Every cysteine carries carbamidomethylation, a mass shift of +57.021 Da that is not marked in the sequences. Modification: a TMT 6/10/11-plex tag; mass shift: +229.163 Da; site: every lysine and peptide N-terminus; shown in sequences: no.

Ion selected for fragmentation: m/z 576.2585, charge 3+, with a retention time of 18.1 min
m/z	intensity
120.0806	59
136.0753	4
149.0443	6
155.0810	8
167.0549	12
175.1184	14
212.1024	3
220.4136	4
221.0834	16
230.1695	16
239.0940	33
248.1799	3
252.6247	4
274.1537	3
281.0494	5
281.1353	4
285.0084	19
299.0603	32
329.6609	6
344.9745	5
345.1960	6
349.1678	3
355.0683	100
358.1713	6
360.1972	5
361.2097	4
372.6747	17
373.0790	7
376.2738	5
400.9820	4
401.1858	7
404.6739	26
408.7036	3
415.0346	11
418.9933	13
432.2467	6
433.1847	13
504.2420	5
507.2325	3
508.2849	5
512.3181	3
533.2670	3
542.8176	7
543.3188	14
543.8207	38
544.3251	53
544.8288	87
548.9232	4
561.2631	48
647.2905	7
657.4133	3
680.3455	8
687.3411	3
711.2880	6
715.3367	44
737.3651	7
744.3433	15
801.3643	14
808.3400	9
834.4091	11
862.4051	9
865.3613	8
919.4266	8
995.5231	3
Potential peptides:
  GCGGPGFGPGM(+15.99)M(+15.99)GQR - 0.99
Theoretical neutral mass: 1725.7588 Da
Error: -3.0 ppm
Bonds covered: 9 of 14
Precursor neutral mass: 1725.754 Da
Order not shown by the fragments: G1-G3, P5-G6, G10-M11, G13-Q14
Matched peaks:
immonium F 120.0806
y1 175.1184
internal GGP 212.1024
whole tag 230.1695
y3 360.1972
y7-CH4SO^2 372.6747
y8-CH4SO^2 401.1858
y7^2 404.6739
y8^2 433.1847
b3 504.2420
y4 507.2325
a4 533.2670
b4 561.2631
y6-CH4SO 647.2905
a6 687.3411
y6 711.2880
b6 715.3367
y7-CH4SO 744.3433
y8-CH4SO 801.3643
y7 808.3400
a7 834.4091
b7 862.4051
y8 865.3613
b8 919.4266

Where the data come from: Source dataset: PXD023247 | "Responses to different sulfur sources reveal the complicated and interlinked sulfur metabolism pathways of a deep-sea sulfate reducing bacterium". Derived from Oceanidesulfovibrio marinus. Experimental condition: run type: fraction series; strain: CS1; material: cells. Protein cleavage by trypsin. The measurements used Q Exactive Plus as the mass spectrometer and HCD for fragmentation.